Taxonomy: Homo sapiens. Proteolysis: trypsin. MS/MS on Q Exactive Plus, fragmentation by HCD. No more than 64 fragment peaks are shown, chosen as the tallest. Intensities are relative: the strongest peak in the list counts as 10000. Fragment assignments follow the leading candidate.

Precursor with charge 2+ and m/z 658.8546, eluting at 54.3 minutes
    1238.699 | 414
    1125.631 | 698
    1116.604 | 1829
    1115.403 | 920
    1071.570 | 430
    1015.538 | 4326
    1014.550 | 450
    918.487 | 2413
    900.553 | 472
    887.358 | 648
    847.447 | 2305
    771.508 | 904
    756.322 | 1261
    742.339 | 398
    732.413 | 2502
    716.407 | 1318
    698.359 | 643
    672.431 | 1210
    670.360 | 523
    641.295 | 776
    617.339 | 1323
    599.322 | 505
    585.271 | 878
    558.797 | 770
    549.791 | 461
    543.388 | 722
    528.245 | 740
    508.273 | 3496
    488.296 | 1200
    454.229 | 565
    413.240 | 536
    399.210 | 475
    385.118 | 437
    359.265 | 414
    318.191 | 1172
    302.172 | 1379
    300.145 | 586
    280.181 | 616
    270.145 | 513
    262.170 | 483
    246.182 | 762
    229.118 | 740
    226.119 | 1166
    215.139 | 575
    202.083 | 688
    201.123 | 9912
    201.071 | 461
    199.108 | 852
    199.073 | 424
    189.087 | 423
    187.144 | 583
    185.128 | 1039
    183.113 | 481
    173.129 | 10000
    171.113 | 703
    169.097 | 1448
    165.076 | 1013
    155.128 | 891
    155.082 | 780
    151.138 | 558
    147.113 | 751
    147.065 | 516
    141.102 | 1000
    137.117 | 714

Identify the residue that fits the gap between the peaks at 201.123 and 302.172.
The gap comes to 101.049. The residue that fits is threonine (T), residue mass 101.048.

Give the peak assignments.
{"y1 +K(+8)": 155.13, "y2 +Y": 318.19, "y4 +GI": 488.30, "y5 +E": 617.34, "y6 +V": 716.41, "y7 +M": 847.45, "y8 +A": 918.49, "y9 +P": 1015.54, "y9++": 508.27, "y10++ +T": 558.80, "b2 +TV": 201.12, "b3 +T": 302.17, "y1-H2O": 137.12, "y10-H2O++": 549.79, "b2-H2O": 183.11, "a2": 173.13, "internal-PA-CO": 141.10, "internal-PA": 169.10, "internal-GI": 171.11, "internal-TP": 199.11, "internal-VE": 229.12, "internal-TPA": 270.15, "internal-PAMVEG": 585.27}

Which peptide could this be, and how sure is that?
TVTPAMVEGIYK(+8)
How sure: 0.99
Alternative assignments: none found

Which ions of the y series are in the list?
y1, y2, y4, y5, y6, y7, y8, y9 and y10.

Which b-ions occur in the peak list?
b2 and b3.

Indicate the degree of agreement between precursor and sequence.
That is an error of +0.7 ppm, since the calculated m/z is 658.8541.

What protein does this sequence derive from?
Calmodulin-regulated spectrin-associated protein 3 (CAMSAP3, Q9P1Y5), residues 1192 to 1203.